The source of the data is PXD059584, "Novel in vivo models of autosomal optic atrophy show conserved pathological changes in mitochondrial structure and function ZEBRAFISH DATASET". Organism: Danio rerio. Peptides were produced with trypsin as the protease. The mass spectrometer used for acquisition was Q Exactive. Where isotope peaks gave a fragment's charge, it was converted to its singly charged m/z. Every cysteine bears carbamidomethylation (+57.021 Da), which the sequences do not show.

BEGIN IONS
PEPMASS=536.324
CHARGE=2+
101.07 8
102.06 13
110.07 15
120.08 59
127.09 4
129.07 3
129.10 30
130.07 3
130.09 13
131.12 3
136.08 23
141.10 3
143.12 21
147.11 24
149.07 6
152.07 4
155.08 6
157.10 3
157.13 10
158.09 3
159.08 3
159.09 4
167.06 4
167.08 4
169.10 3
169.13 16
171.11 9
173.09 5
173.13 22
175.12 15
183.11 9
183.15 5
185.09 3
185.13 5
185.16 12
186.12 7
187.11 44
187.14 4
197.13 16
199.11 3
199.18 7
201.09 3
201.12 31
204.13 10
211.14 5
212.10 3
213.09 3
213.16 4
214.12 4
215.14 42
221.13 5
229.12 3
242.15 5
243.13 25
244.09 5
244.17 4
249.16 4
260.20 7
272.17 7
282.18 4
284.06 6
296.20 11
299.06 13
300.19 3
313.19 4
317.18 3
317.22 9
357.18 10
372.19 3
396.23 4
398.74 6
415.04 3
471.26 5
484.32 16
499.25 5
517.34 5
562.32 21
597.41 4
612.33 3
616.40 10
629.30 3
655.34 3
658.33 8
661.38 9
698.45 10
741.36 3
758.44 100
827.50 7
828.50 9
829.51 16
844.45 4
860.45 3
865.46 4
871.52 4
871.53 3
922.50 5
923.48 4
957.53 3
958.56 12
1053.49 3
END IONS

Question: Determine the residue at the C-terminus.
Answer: K, that is, lysine.

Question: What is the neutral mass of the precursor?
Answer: 1070.633 Da, obtained as 2 × (m/z − 1.00728).

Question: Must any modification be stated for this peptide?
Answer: None to report.

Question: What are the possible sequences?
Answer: LSLPVSSGALK 98%

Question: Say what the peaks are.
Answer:
- 147.11: y1
- 260.20: y2
- 562.32: y6
- 661.38: y7
- 758.44: y8
- 871.53: y9
- 958.56: y10
- 201.12: b2
- 129.10: y1-18
- 130.09: y1-17
- 183.11: b2-18
- 296.20: b3-18
- 173.13: a2
- 242.15: int GAL
- 499.25: int PVSSGA
Probably mixed in: IENVVTVLGK (2+), giving y2 204.13, b2 243.13, y3 317.22, b3 357.18, y5 517.34, y6 616.40, y8 829.51